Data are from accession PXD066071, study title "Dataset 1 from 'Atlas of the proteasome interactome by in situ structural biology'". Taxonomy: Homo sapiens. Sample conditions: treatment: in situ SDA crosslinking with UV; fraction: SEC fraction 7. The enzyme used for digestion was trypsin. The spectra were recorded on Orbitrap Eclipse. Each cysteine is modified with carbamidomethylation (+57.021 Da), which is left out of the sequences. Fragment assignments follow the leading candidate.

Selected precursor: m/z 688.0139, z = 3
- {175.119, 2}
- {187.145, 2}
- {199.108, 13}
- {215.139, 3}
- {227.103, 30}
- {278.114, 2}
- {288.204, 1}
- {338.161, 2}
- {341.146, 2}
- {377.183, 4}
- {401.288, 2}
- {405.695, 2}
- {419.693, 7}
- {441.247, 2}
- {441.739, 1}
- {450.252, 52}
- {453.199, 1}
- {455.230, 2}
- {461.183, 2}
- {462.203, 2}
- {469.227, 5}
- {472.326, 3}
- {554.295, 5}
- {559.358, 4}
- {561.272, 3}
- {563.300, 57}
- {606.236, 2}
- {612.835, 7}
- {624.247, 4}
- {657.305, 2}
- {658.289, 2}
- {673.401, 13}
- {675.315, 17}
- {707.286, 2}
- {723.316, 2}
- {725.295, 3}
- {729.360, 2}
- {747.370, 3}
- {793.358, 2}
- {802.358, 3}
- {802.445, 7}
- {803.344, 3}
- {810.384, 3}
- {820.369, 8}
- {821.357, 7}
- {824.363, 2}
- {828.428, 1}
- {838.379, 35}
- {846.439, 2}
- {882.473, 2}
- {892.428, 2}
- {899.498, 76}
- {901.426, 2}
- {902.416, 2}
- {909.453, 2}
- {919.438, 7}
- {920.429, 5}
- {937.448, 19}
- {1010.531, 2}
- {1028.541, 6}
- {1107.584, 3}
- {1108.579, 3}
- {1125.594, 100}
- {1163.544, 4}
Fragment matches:
* 175.12 = y1
* 187.15 = a2
* 199.11 = int. PE-CO
* 215.14 = b2
* 227.10 = int. PE
* 278.11 = int. NY
* 288.20 = y2
* 341.15 = int. PEN
* 377.18 = int. VNY
* 401.29 = y3
* 441.25 = y8-H2O++
* 441.74 = y8-NH3++
* 450.25 = y8++
* 453.20 = int. PEPE
* 461.18 = int. SCVN
* 462.20 = b4
* 472.33 = y4
* 554.30 = y10-H2O++
* 559.36 = y5
* 561.27 = b5
* 563.30 = y10++
* 612.84 = y11++
* 657.31 = b6-H2O
* 658.29 = b6-NH3
* 673.40 = y6
* 675.32 = b6
* 802.45 = y7
* 810.38 = a7
* 820.37 = b7-H2O
* 821.36 = b7-NH3
* 838.38 = b7
* 882.47 = y8-NH3
* 899.50 = y8
* 909.45 = a8
* 919.44 = b8-H2O
* 920.43 = b8-NH3
* 937.45 = b8
* 1010.53 = y9-H2O
* 1028.54 = y9
* 1107.58 = y10-H2O
* 1108.58 = y10-H2O iso1
* 1125.59 = y10
* 1163.54 = b10
Proposed sequence: LTSCVNYVPEPENSALLR - 99%
Monoisotopic mass: 2061.0201 Da | Mass error: -0.1 ppm | Explained intensity: 91% | Species: Homo sapiens | Order not fixed by the main ion series: L1-T2, S3-C4